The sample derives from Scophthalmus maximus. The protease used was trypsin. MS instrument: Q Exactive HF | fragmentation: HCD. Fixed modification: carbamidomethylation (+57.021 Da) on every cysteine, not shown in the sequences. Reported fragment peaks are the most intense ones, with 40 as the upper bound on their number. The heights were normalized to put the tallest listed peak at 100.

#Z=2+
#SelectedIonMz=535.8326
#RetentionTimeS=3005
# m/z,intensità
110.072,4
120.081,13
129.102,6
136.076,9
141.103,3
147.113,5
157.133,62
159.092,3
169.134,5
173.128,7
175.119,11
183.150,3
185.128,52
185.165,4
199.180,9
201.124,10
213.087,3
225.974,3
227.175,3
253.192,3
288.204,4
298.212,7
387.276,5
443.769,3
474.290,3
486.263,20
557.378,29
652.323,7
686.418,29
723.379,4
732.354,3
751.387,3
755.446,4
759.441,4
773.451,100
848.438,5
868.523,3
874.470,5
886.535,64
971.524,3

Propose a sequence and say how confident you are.
ALLSEGLVLR
ID confidence: near certain

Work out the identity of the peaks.
157.133: a2 | 173.128: int. LS-CO | 175.119: y1 | 185.128: b2 | 199.180: int. LL-CO | 201.124: int. LS | 227.175: int. LL | 288.204: y2 | 298.212: b3 | 387.276: y3 | 443.769: y8^2+ | 557.378: y5 | 686.418: y6 | 755.446: y7-H2O | 773.451: y7 | 868.523: y8-H2O | 886.535: y8